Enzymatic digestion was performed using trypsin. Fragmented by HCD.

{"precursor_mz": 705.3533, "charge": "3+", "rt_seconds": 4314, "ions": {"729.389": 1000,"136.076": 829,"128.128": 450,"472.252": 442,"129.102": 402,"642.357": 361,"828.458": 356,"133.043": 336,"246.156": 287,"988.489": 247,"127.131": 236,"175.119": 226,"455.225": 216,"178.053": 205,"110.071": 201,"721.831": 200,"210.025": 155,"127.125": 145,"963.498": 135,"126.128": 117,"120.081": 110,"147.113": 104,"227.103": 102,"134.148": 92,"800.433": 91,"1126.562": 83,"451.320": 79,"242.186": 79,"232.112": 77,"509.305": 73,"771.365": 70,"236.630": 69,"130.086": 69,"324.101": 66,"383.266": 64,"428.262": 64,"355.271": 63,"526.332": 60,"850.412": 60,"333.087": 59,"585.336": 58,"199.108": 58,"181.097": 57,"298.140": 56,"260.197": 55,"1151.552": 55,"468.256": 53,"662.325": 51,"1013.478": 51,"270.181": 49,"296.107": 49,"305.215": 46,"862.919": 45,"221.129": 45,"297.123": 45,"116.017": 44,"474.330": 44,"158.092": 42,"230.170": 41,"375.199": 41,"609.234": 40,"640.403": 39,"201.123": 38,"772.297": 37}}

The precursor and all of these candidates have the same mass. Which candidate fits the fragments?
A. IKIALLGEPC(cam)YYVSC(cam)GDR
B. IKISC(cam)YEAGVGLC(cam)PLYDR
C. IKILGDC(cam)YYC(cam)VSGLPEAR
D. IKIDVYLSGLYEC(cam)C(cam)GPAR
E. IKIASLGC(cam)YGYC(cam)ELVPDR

C
Matching b and y ions: 3 for A, 3 for B, 17 for C, 4 for D and 3 for E.

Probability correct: 98%
Peak assignments: C(cam) immonium (133.043) | Y immonium (136.076) | y1-17 (158.092) | y1 (175.119) | PE-28 internal (199.108) | PE internal (227.103) | y4(2+) (236.630) | b2 (242.186) | y2 (246.156) | C(cam)Y-28 internal (296.107) | PEA internal (298.140) | C(cam)Y internal (324.101) | GDC(cam) internal (333.087) | b3 (355.271) | y3 (375.199) | y4-17 (455.225) | y4 (472.252) | y5 (585.336) | b6 (640.403) | y6 (642.357) | y7 (729.389) | b7 (800.433) | y8 (828.458) | b8 (963.498) | y9 (988.489) | b9 (1126.562) | y10 (1151.552)